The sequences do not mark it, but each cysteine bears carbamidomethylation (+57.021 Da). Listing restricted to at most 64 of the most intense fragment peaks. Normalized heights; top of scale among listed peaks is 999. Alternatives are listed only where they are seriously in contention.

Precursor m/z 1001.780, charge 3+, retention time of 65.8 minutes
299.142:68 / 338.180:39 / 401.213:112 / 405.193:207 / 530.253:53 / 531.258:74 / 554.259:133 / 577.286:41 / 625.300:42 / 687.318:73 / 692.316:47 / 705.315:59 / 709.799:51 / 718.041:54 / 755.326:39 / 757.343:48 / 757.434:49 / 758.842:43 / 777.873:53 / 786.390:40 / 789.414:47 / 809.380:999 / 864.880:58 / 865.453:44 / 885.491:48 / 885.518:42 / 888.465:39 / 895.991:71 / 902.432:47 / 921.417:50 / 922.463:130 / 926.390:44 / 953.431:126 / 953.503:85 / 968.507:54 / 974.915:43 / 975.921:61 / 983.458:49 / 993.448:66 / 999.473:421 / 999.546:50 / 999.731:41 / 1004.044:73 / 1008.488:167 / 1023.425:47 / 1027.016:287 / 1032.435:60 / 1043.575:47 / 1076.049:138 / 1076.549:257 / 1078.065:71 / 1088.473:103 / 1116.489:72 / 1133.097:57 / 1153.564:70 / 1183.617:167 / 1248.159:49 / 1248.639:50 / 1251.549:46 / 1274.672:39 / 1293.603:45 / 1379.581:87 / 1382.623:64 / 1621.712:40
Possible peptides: {"TLIDEDVDDAYEELNDGSSLPSASEYR": "90%"}
Modifications: none | Formula: C126H191N31O54 | Calculated monoisotopic mass: 3002.3153 Da | Order not shown by the fragments: T1-D6, D8-E12, E13-L14, N15-D16, G17-S19, P21-S22, S24-E25, Y26-R27
Identified fragments:
299.142:68 ? / 338.180:39 y2 / 401.213:112 ? / 405.193:207 y7²⁺ / 530.253:53 ? / 531.258:74 ? / 554.259:133 y4 / 577.286:41 y11²⁺ / 625.300:42 y5 / 687.318:73 b6 / 692.316:47 ? / 705.315:59 ? / 709.799:51 ? / 718.041:54 ? / 755.326:39 ? / 757.343:48 ? / 757.434:49 ? / 758.842:43 ? / 777.873:53 ? / 786.390:40 b7 / 789.414:47 ? / 809.380:999 y7 / 864.880:58 ? / 865.453:44 ? / 885.491:48 ? / 885.518:42 ? / 888.465:39 ? / 895.991:71 ? / 902.432:47 ? / 921.417:50 ? / 922.463:130 y8 / 926.390:44 ? / 953.431:126 ? / 953.503:85 ? / 968.507:54 ? / 974.915:43 ? / 975.921:61 ? / 983.458:49 ? / 993.448:66 ? / 999.473:421 ? / 999.546:50 ? / 999.731:41 ? / 1004.044:73 ? / 1008.488:167 ? / 1023.425:47 ? / 1027.016:287 ? / 1032.435:60 ? / 1043.575:47 ? / 1076.049:138 ? / 1076.549:257 ? / 1078.065:71 ? / 1088.473:103 ? / 1116.489:72 ? / 1133.097:57 ? / 1153.564:70 y11 / 1183.617:167 ? / 1248.159:49 ? / 1248.639:50 ? / 1251.549:46 y12-NH3 / 1274.672:39 ? / 1293.603:45 ? / 1379.581:87 b12 / 1382.623:64 y13 / 1621.712:40 b14

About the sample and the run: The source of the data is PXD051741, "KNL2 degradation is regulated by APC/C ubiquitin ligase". This one is from Arabidopsis thaliana. The sample: extract: IgG bead affinity purification, in-gel tryptic digest. The enzyme used for digestion was trypsin. MS used: maXis.